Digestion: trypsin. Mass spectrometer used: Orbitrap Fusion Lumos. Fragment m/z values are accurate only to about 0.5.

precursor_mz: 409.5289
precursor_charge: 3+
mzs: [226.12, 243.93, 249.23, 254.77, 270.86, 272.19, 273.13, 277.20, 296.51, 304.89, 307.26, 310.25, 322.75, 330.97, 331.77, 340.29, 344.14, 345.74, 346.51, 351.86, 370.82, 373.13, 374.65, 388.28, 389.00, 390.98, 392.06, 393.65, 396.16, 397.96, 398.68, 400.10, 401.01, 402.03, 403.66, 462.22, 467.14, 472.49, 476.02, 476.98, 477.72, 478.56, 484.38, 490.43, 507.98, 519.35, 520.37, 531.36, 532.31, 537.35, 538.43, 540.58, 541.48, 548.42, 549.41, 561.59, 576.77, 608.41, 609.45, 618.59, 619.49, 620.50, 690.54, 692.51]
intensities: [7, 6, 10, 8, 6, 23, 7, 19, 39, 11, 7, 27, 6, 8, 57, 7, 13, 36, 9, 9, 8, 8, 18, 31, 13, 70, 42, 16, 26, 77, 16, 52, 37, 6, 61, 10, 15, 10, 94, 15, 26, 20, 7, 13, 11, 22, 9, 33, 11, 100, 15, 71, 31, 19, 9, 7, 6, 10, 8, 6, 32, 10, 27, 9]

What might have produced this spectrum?
MDGSVEAVFSGK
Certainty: highly likely

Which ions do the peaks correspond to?
y_5 (537.35); precursor-H2O³⁺ (403.66); b_7²⁺ (345.74); b_6 (619.49); b_6²⁺ (310.25); b_7 (690.54); y_11²⁺ (548.42); y_5+i (538.43); b_5 (490.43); y_6²⁺ (304.89); y_6 (608.41); b_6+i (620.50)

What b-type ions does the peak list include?
b5, b6 and b7.

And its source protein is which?
acylphosphatase (SELMODRAFT_107236, D8S2J6), residues 35 to 46.